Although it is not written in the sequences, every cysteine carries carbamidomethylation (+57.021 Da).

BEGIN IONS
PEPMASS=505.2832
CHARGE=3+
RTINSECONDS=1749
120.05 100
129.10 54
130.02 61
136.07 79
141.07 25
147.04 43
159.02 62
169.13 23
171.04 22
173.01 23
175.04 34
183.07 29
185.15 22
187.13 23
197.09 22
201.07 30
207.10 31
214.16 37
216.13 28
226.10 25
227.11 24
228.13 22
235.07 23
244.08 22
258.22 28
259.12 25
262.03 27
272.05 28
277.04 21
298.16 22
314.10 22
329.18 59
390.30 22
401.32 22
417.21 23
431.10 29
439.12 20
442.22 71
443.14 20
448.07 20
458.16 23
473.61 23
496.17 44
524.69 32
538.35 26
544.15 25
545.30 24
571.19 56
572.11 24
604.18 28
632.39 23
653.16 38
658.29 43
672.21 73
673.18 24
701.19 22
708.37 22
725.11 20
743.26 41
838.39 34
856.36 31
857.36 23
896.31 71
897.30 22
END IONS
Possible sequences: {"VNFSPILATELGPR": "99%"}
PTMs: none; Theoretical neutral mass: 1512.8300 Da; Bond coverage: 11 of 13; From protein: Anastral spindle 2, isoform A (ana2, Q9XZ31); Residues: 81-94; Precursor neutral mass: 1512.828 Da
Peak annotations: immonium F (120.05) | y6 (672.21) | y4 (442.22) | y3 (329.18) | y5 (571.19) | b6 (658.29) | y7 (743.26) | b2 (214.16) | y1 (175.04) | y8 (856.36) | b4-17 (431.10) | y2 (272.05) | y5 13C (572.11) | y6 13C (673.18) | y13(2+) (708.37) | b2-17 (197.09) | y4 13C (443.14) | b4 (448.07)

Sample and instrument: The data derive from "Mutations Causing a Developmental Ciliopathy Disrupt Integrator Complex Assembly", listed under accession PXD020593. Species in the dataset: Drosophila melanogaster and Homo sapiens. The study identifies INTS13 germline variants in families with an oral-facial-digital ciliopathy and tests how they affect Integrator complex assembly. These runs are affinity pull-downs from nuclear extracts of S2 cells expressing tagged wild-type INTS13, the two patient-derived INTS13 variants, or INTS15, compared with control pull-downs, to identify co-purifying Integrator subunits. Sample details: strain: S2. Peptides were generated by digestion with trypsin. Instrument | Orbitrap Fusion. The fragment scans are low resolution (about ±0.5 m/z).